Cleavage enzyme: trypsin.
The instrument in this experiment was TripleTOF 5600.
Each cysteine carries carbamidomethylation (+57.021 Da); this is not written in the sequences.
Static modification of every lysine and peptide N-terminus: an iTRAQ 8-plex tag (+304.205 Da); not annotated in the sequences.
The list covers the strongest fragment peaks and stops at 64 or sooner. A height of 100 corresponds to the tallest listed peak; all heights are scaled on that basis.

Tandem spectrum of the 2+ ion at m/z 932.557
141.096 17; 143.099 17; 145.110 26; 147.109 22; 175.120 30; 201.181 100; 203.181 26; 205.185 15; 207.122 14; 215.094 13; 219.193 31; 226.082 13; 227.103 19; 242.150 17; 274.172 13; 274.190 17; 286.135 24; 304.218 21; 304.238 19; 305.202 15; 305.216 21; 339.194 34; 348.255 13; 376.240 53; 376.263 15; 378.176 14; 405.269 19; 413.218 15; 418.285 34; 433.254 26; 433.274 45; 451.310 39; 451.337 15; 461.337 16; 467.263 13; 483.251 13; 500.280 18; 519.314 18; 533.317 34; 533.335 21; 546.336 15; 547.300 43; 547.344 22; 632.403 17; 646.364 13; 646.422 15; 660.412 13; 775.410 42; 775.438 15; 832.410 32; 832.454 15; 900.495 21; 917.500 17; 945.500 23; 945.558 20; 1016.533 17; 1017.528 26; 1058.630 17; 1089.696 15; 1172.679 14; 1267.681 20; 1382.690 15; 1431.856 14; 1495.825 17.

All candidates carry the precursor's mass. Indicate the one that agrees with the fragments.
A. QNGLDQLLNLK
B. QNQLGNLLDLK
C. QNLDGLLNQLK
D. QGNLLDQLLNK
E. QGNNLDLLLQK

Pick C, QNLDGLLNQLK. b and y ions matched: 4 for A, 3 for B, 8 for C, 3 for D and 4 for E.

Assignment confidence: firm
Identified fragments:
- b1, 433.274
- y1, 451.310
- cleaved tag, 305.216
- a1, 405.269
- a2, 519.314
- b7, 1058.630
- a3, 632.403
- b5, 832.454
- b4, 775.438
- y7, 1089.696
- y10, 1431.856
- b8, 1172.679
- b3, 660.412